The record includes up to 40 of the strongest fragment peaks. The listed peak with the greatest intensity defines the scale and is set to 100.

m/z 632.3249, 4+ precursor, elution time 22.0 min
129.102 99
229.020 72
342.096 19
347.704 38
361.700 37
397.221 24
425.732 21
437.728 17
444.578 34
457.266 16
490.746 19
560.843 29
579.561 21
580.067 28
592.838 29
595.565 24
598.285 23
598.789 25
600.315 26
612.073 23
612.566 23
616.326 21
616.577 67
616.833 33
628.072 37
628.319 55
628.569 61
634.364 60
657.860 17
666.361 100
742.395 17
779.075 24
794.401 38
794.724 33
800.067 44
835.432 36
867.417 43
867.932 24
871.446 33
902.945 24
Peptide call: KTVQQHAGETDPVTTM(+15.99)RAVRRE - possible, 60%
Neutral mass: 2525.270 Da
Peak annotations: 666.361 (y11++), 444.578 (y11+++), 867.417 (y15++), 902.945 (y16++), 800.067 (y21+++), 361.700 (b6++), 397.221 (b7++), 425.732 (b8++), 598.285 (b11++), 634.364 (y11-CH4SO++), 657.860 (y11-NH3++), 835.432 (y15-CH4SO++), 616.326 (prec-CH4SO++++), 628.072 (prec-NH3++++), 598.789 (b11++ isotope), 628.319 (prec-NH3++++ isotope), 628.569 (prec-NH3++++ 2nd isotope)

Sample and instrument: The sample derives from Homo sapiens. Sarkosyl-insoluble pellets from frontal cortex of Alzheimer's disease brains were analysed by quantitative proteomics to measure amyloid-beta and tau peptides and their modifications. All runs are from AD brains; there is no control group. Recorded for this sample: material: frontal cortex; clinical group: Alzheimer's disease. The digesting enzyme was Lys-N. Mass spectrometer: Orbitrap Eclipse. Fragmentation method: HCD.